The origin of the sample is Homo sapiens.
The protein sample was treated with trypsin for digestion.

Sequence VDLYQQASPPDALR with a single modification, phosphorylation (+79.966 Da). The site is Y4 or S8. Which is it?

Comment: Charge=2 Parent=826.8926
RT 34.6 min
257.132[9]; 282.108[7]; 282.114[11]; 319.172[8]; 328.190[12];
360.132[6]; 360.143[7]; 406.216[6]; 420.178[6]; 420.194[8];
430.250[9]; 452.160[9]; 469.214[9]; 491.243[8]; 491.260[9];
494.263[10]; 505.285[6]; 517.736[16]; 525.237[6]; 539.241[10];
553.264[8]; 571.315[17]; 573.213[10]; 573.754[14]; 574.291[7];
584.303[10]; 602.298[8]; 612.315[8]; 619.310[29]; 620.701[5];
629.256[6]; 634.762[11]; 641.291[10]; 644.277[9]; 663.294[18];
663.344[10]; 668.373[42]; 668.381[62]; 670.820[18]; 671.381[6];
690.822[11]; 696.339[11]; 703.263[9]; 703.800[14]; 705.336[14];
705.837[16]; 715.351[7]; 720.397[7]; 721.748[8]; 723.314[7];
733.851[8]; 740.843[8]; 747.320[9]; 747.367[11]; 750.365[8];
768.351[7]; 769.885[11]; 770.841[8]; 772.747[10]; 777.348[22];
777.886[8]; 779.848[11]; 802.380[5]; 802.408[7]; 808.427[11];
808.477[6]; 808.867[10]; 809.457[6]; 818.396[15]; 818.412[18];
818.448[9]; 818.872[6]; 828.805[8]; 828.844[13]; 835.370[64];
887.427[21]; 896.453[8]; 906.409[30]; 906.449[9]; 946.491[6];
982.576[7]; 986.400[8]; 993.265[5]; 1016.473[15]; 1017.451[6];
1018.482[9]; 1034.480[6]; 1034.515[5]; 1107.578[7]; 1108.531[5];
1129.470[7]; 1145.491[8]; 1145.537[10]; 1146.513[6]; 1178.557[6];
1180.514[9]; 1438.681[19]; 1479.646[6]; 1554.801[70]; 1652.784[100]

Ion evidence (b(5) at 619.310, y(7) at 835.370 and y(8) at 906.409) fits S8, not Y4. The modification is assigned to S8: VDLYQQAS[Phospho]PPDALR.

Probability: 99%
Marked peaks:
ion	m/z
b(3)	328.190
b(4)	491.243
internal-PPDAL	494.263
y(9)²⁺	517.736
y(5)	571.315
b(5)	619.310
y(11)²⁺	663.294
y(6)	668.373
b(6)	747.367
y(13)-H2O²⁺	768.351
y(13)²⁺	777.348
precursor-H3PO4²⁺	777.886
y(8)-H3PO4	808.427
b(7)	818.396
y(7)	835.370
b(8)-H3PO4	887.427
y(8)	906.409
y(9)-H2O	1016.473
y(9)-NH3	1017.451
y(9)	1034.480
y(10)-NH3	1145.491
y(12)	1438.681